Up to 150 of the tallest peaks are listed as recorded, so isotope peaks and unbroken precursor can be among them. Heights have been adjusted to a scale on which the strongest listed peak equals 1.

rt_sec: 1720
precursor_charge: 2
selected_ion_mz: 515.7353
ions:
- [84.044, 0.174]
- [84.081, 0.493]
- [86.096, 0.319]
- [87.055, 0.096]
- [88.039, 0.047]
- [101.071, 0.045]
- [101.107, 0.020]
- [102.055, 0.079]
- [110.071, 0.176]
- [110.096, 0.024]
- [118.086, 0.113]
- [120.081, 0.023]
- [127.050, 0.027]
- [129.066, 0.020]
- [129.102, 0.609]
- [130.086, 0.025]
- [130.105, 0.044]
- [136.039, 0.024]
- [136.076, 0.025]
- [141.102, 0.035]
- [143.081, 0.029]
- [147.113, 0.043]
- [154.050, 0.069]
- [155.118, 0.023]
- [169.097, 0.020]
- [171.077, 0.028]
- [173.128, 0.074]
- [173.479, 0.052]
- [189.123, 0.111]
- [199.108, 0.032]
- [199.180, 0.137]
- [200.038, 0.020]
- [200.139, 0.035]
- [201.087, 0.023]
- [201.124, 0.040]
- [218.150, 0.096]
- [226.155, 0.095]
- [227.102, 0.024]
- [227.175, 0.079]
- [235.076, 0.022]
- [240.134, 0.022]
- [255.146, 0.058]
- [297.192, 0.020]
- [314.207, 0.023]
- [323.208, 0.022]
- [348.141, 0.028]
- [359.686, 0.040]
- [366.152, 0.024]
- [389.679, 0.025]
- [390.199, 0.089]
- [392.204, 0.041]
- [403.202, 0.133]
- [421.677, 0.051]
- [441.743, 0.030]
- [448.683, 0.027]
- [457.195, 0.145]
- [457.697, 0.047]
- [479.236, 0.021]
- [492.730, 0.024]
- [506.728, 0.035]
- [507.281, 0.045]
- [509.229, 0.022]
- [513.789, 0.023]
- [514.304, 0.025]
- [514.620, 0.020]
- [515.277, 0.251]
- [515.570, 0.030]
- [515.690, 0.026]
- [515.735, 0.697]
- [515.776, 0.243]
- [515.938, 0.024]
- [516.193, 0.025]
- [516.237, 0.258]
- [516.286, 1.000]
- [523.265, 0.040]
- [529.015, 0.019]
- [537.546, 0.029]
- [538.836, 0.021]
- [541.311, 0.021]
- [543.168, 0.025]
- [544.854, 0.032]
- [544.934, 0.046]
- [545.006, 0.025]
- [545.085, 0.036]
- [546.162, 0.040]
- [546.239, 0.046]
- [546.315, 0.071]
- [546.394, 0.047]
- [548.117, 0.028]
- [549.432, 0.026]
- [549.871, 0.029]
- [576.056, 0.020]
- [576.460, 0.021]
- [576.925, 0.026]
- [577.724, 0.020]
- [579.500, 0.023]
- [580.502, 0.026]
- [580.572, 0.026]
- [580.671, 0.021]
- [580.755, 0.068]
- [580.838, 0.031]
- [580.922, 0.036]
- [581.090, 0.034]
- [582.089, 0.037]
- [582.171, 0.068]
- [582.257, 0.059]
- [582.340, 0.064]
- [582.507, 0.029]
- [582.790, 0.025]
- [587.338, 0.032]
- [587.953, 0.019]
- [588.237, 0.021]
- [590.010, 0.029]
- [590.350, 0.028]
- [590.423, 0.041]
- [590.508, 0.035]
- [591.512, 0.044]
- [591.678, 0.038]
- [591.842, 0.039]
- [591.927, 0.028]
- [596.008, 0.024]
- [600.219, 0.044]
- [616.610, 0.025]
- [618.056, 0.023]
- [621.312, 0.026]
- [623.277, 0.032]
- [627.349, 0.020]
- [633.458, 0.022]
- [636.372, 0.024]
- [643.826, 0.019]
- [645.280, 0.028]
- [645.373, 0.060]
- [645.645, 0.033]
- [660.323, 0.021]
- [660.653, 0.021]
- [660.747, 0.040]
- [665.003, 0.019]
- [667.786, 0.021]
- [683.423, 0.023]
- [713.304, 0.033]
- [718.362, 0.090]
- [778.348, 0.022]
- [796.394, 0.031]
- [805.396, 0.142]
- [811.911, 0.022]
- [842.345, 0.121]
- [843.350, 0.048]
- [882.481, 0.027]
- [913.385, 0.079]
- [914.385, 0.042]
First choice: SM(+15.99)NNHLEAV
Confidence in the match: high
Other contenders: none
Molecular formula: C41H67N13O16S | Precursor error: +1.1 ppm | Explained intensity: 26% | Bond coverage: 5 of 8 | Organism: Homo sapiens | Residues whose order the peaks leave open: S1-M2, N3-H5
Fragment matches: [(84.044, "immonium E-H2O"), (86.096, "immonium L/I"), (87.055, "immonium N"), (102.055, "immonium E"), (110.071, "immonium H"), (118.086, "y1"), (171.077, "b2-CH4SO"), (189.123, "y2"), (235.076, "b2"), (366.152, "NNH internal"), (421.677, "b7++"), (448.683, "b8-NH3++"), (457.195, "b8++"), (457.697, "b8++ 13C"), (479.236, "NNHL internal"), (506.728, "parent-H2O++"), (515.735, "parent++"), (600.219, "b5"), (713.304, "b6"), (778.348, "b7-CH4SO"), (796.394, "y7"), (842.345, "b7"), (843.350, "b7 13C"), (913.385, "b8"), (914.385, "b8 13C")]
Probably co-isolated: LLSPTQHHV (2+), giving b2 227.175, y2 255.146, b3 314.207, y3 392.204, y5 621.312, y6 718.362, y7 805.396

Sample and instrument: The sample derives from Homo sapiens. Experimental condition: run type: fraction series; strain: SK-N-MC expressing HLA-A*02:01; material: cells; health: Ewing sarcoma; treatment: interferon gamma; dose: 100 IU/mL; time: 24 h; extract: HLA class I peptides (bb7.2 immunoprecipitation); fraction: 3. Measurement was carried out with no protease digestion. Acquired on Orbitrap Fusion with HCD.